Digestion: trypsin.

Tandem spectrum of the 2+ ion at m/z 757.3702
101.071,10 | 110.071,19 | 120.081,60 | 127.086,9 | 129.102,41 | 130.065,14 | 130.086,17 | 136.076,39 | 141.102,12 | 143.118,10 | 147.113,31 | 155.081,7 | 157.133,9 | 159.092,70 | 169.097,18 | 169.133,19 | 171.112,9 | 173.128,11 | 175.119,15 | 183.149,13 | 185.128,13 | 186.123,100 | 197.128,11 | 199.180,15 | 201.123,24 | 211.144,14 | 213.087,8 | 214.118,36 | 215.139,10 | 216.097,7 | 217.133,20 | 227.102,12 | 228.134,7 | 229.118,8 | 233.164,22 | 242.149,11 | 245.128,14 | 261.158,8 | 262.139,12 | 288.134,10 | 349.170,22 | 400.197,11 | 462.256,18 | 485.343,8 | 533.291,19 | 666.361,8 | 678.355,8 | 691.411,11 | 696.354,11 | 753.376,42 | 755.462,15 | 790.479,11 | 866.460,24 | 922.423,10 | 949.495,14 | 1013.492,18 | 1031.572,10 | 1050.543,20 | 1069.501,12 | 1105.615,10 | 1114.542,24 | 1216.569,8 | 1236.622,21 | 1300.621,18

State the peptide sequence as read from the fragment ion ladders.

Precursor at m/z 757.3702 and 2+, hence neutral mass 1512.726 Da.

y ladder (C-terminus first), start = water + proton (19.018):
y1 147.113: +128.095 = K
y2 262.139: +115.026 = D
y3 349.170: +87.031 = S
y4 462.256: +113.086 = L/I
y5 533.291: +71.035 = A
y6 696.354: +163.063 = Y
y7 753.376: +57.022 = G
y8 866.460: +113.084 = L/I
y9 1013.492: +147.032 = M(+15.99)
y10 1114.542: +101.050 = T
y11 1300.621: +186.079 = W
Subtracting the last y ion from MH+: 213.11 = a gap that may be G + R, or N + V (this step gives no order)

Starting from a proton (1.007), the b series reads from the N-terminus:
b2 214.118: +213.111 = a gap that may be G + R, or N + V (this step gives no order)
b3 400.197: +186.079 = W

Combined: <gap 213.111>WTM[Oxidation]LGYALSDK. These steps give only the mass of each gap. Leu and Ile weigh the same, so both are written L.

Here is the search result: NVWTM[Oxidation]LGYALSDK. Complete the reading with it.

213.111: NV, 213.111 by calculation
Peptide mass: 1512.728 Da (calculated).

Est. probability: 99%
Peak annotations:
y1-H2O: 129.102
y1-NH3: 130.086
imm. Y: 136.076
internal LG-CO: 143.118
y1: 147.113
internal AL-CO: 157.133
imm. W: 159.092
internal LG: 171.112
internal LS-CO: 173.128
internal AL: 185.128
a2: 186.123
internal LS: 201.123
b2: 214.118
y2: 262.139
internal WT: 288.134
y3: 349.170
b3: 400.197
y4: 462.256
y5: 533.291
y6: 696.354
y7: 753.376
y8: 866.460
y9-CH4SO: 949.495
y9: 1013.492
y10-CH4SO: 1050.543
y10: 1114.542
y11-CH4SO: 1236.622
y11: 1300.621